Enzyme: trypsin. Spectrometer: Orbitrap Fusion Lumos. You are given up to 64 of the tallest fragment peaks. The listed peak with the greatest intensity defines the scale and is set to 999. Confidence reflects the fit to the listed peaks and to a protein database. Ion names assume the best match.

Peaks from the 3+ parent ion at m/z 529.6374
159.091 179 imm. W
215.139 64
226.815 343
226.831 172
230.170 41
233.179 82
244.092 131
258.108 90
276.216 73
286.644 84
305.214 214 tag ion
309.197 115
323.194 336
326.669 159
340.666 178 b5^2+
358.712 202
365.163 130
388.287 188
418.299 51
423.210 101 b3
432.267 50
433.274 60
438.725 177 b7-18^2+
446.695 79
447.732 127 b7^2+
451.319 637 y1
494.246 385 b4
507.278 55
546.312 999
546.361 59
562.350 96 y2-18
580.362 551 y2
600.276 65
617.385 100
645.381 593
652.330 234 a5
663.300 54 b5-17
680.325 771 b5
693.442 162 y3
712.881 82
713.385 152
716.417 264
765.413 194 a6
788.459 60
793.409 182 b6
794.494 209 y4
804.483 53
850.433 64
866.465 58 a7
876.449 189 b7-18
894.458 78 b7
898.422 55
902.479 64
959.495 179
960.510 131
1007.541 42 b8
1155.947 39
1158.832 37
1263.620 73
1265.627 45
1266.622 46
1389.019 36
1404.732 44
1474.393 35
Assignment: RHEAWITLEK[TMTpro], probability 99%
Mods: a TMTpro tag on K10 | Backbone bonds with an ion: 7 of 9 | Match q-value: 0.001 | Neutral mass: 1585.890 Da